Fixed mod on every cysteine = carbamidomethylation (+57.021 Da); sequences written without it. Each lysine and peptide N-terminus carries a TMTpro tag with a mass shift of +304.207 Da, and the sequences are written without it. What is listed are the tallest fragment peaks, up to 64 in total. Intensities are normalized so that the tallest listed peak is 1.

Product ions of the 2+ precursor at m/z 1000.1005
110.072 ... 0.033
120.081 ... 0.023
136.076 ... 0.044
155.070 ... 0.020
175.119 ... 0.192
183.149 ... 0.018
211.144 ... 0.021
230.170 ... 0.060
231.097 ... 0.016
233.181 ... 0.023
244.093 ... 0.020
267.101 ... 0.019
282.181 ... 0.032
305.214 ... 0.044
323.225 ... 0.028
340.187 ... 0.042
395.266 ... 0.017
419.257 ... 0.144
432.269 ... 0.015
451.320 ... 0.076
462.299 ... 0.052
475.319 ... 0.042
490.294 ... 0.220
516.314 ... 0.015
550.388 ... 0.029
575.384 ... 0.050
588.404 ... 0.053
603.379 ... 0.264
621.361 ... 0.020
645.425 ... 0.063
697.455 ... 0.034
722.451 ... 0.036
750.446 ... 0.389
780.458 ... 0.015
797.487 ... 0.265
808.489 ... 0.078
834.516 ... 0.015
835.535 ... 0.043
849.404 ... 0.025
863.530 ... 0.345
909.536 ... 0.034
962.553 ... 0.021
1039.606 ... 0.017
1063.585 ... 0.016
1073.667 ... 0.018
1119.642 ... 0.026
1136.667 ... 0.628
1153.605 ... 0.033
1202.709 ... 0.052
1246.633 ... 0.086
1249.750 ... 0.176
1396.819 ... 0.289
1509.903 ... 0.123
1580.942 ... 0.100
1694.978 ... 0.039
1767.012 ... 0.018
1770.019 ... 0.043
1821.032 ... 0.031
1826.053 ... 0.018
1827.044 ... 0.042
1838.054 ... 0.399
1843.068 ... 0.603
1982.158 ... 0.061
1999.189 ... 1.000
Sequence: NAIFIPLEPLALLDR [very high, 99%]
Formula: C88[13C]7H156N20[15N]2O24 | Backbone bonds with an ion: 10 of 14 | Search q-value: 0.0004 | Organism: Python bivittatus
Peak assignments: y1 at 175.119, y4 at 516.314, y7 at 797.487, y9 at 1039.606, y10 at 1136.667, y11 at 1249.750, y12 at 1396.819, y13 at 1509.903, y14 at 1580.942, b1 at 419.257, b2 at 490.294, b3 at 603.379, b4 at 750.446, b5 at 863.530, b7 at 1073.667, b8 at 1202.709, y7-NH3 at 780.458, y10-NH3 at 1119.642, a2 at 462.299, a3 at 575.384, a4 at 722.451, a5 at 835.535, p at 1999.189, IP-CO internal at 183.149, IP internal at 211.144, PLA internal at 282.181, PLE internal at 340.187, PLAL internal at 395.266, PLEPLA internal at 621.361, imm(F) at 120.081, tag ion at 305.214

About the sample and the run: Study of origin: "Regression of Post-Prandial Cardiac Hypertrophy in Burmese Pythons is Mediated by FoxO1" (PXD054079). The specimen is from Python bivittatus. Enzyme used for proteolysis: trypsin. Mass spectrometer: Q Exactive HF-X. Where isotope peaks gave a fragment's charge, it was converted to its singly charged m/z.